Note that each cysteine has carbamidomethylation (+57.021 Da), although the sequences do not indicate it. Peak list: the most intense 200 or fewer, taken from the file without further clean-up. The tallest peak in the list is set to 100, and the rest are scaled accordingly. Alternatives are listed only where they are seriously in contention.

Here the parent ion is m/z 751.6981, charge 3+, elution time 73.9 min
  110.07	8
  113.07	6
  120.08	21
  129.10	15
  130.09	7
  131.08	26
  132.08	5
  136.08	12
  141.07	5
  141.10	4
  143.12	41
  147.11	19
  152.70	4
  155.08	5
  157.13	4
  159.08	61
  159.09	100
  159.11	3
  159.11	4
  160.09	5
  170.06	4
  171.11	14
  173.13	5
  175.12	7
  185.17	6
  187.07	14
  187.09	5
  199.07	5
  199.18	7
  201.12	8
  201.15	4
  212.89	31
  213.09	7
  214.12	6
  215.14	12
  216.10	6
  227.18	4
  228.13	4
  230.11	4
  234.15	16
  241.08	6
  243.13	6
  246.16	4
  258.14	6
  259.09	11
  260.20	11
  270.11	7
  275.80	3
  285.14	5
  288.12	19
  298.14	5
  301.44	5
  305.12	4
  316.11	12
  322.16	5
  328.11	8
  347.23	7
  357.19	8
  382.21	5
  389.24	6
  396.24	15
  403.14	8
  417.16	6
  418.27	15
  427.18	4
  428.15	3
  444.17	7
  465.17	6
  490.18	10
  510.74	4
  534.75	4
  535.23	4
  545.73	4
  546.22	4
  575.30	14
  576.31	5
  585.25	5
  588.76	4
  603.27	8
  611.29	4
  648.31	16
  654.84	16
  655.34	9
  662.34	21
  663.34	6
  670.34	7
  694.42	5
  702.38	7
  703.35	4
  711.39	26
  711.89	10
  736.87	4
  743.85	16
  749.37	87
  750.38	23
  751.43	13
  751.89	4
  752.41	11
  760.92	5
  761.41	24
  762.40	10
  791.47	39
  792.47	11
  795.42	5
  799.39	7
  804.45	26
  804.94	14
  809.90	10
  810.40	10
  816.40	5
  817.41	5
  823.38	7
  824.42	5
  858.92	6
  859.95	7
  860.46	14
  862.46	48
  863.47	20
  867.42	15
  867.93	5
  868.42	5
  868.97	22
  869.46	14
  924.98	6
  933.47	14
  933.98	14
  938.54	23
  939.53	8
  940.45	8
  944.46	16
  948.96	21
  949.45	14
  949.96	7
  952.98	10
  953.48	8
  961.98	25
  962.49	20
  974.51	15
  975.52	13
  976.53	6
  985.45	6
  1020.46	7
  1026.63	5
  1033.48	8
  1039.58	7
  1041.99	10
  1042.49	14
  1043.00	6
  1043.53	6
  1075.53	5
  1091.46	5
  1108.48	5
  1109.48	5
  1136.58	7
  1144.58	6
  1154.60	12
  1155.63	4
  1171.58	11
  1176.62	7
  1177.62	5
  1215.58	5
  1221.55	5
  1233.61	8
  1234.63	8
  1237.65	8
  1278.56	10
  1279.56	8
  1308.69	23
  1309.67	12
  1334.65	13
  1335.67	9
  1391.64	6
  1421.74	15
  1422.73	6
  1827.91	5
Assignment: GLWYDFHTGNSLISSGEEIK, 99%
Modifications: none; Monoisotopic mass: 2252.0750 Da; Intensity explained: 36%; Bonds covered: 15 of 19; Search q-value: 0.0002; From protein: Lysosomal alpha-glucosidase isoform X1 (gaa2, A0A8M3AXU8); Location: 802-821; Taxon: Danio rerio; Observed mass: 2252.072 Da
Assigned peaks:
  147.11 y1
  260.20 y2
  389.24 y3
  575.30 y5
  662.34 y6
  749.37 y7
  862.46 y8
  1176.62 y11
  1334.65 y13
  809.90 y15^2
  867.42 y16^2
  948.96 y17^2
  1041.99 y18^2
  171.11 b2
  357.19 b3
  1020.46 b8
  510.74 b8^2
  1278.56 b11
  1391.64 b12
  129.10 y1-18
  130.09 y1-17
  858.92 y16-17^2
  940.45 y17-17^2
  1033.48 y18-17^2
  743.85 b13-18^2
  143.12 a2
  316.11 internal-GEE
  403.14 internal-SGEE
  465.17 internal-WYD
  110.07 H immonium
  120.08 F immonium
  136.08 Y immonium
  159.09 W immonium
  160.09 W immonium M+1
  576.31 y5 M+1
  663.34 y6 M+1
  750.38 y7 M+1
  810.40 y15^2 M+1
  863.47 y8 M+1
  1042.49 y18^2 M+1
  1043.00 y18^2 M+2
  1177.62 y11 M+1
  1279.56 b11 M+1

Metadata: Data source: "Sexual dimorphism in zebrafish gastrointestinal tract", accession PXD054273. Organism: Danio rerio. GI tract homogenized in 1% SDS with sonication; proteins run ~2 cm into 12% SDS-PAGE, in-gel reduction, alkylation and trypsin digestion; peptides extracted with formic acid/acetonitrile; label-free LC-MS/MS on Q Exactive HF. Sample conditions: material: gastrointestinal tract. The protein sample was treated with trypsin for digestion. Fragmentation was carried out by HCD, with Q Exactive HF as the instrument.